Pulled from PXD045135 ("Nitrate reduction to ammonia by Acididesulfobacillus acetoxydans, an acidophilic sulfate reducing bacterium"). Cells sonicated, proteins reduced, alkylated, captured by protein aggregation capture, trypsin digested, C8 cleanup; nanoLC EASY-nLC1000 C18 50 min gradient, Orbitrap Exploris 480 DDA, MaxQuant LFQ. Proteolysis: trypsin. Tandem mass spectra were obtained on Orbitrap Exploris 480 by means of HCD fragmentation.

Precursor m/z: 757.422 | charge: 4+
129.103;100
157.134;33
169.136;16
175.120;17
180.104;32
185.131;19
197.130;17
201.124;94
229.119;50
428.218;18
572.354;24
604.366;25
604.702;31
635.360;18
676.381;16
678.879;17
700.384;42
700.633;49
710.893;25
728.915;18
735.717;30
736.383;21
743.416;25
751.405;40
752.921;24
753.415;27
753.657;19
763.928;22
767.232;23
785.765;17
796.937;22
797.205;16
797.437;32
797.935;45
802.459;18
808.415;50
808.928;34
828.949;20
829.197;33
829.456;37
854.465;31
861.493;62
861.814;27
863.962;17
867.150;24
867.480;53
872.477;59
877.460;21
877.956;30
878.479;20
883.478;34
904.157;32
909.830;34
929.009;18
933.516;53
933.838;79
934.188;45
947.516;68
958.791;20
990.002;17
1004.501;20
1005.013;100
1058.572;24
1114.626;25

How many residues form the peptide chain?
The peptide is 27 residues long.

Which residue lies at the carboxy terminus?
Arginine, R.

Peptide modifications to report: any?
No, nothing to report.

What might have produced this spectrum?
1. DIAQLMKAEGLIKDVETIQDDKQGVIR (90%)

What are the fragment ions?
- y1, 175.120
- a2, 201.124
- b2, 229.119
- b4, 428.218
- y5, 572.354
- y18+++, 676.381
- y25++++, 700.384
- y25++++ isotope, 700.633
- parent-H2O++++, 752.921
- b14++, 763.928
- y21+++, 785.765
- y14++, 808.415
- y22+++, 829.456
- b8-NH3, 854.465
- y15-NH3++, 863.962
- y23+++, 867.150
- y23+++ isotope, 867.480
- y15++, 872.477
- b16++, 877.956
- y24+++, 909.830
- y16++, 929.009
- y25+++, 933.516
- y9, 1058.572